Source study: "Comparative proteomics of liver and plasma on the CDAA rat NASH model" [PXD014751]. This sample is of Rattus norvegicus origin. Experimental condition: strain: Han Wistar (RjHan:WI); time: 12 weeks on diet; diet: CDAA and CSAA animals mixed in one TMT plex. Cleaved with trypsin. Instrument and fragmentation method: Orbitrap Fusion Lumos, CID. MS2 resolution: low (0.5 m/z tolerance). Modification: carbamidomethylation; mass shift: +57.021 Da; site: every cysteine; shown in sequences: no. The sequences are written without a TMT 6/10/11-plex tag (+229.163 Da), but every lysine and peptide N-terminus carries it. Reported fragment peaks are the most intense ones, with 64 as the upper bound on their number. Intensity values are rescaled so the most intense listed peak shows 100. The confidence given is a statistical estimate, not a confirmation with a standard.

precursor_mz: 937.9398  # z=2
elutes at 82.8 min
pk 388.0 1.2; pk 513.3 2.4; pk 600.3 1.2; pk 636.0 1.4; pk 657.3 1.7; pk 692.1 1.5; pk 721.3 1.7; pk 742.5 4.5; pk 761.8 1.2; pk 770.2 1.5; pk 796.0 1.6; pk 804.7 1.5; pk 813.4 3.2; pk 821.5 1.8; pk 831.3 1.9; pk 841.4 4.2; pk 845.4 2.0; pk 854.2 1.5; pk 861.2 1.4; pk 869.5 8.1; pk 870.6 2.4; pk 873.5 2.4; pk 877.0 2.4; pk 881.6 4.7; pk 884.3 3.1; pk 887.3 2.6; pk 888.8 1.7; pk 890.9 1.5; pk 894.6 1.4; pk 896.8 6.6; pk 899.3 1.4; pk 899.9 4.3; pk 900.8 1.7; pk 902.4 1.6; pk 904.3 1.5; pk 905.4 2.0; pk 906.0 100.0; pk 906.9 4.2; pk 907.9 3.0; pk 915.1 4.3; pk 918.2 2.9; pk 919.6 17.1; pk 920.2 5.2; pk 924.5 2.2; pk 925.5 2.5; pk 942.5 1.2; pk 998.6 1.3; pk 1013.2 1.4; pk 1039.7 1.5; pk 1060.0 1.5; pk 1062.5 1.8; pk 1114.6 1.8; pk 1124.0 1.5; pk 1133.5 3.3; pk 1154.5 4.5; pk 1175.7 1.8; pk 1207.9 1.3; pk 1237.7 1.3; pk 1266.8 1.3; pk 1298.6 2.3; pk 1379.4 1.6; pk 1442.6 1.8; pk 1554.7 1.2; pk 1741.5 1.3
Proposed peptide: M(ox)AESGPDEAPAGEAAAR - highly likely, 90%
Chemical formula: C73[13C]4H124N21[15N]O30S; Intensity explained: 9%; Backbone bonds with an ion: 4 of 16; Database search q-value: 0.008; Source protein: Oxidation resistance protein 1 (Oxr1, Q4V8B0); Species: Rattus norvegicus
Matched peaks:
1154.5 → y(12)
742.5 → y(8)
1133.5 → b(9)
813.4 → y(9)
925.5 → y(10)-NH3
1298.6 → y(14)
924.5 → y(10)-H2O